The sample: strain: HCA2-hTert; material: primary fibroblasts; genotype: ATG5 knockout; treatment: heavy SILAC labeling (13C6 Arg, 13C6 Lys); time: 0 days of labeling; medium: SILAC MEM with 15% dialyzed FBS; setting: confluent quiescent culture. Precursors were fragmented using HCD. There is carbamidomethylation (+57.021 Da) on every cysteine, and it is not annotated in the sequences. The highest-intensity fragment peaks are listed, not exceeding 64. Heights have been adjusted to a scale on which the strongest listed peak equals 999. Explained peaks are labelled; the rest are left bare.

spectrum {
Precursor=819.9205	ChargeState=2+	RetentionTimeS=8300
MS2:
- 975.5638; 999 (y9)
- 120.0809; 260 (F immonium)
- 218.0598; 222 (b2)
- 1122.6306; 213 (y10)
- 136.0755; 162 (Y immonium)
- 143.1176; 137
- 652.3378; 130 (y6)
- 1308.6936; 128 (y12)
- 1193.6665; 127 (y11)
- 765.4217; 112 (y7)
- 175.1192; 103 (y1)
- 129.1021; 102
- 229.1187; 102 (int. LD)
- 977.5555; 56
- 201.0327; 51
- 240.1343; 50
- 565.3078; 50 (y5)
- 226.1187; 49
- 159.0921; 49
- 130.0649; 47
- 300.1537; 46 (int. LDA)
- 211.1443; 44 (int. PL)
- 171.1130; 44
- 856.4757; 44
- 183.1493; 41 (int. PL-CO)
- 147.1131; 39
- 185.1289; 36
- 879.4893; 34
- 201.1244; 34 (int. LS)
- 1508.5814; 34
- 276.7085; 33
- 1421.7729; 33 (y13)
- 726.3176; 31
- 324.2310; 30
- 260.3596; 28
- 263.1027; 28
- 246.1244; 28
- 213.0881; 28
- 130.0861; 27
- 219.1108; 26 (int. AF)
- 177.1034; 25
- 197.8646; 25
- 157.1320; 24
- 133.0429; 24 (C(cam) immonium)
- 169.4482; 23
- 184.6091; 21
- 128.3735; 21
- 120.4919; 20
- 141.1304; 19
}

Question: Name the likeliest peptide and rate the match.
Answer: GCLDAFPLLSAYVGR (99%)

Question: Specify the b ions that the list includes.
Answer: b2.